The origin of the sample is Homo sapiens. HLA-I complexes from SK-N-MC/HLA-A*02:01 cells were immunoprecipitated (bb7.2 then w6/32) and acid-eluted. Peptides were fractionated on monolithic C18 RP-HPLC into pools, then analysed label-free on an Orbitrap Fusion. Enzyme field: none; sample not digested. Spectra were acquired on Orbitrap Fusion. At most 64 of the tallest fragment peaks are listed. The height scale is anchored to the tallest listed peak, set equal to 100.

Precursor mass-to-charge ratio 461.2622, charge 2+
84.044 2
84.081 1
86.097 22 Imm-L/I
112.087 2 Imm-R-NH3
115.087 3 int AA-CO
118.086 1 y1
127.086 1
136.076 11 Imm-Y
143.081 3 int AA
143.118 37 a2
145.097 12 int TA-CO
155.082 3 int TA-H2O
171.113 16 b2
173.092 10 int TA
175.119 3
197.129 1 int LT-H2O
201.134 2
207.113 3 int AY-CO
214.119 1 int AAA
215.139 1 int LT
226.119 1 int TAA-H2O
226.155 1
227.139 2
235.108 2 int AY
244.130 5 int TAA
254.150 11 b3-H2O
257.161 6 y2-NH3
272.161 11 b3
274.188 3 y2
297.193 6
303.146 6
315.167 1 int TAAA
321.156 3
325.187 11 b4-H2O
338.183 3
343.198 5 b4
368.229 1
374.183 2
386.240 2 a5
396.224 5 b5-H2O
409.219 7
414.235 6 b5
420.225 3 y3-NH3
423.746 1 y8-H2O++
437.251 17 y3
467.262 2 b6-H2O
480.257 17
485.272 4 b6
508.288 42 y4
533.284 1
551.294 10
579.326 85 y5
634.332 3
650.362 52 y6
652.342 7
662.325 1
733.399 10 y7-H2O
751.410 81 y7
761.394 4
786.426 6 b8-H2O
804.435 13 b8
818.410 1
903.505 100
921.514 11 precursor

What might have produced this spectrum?
GLTAAAYRV
Reliability: confident, 99%
Runners-up: none found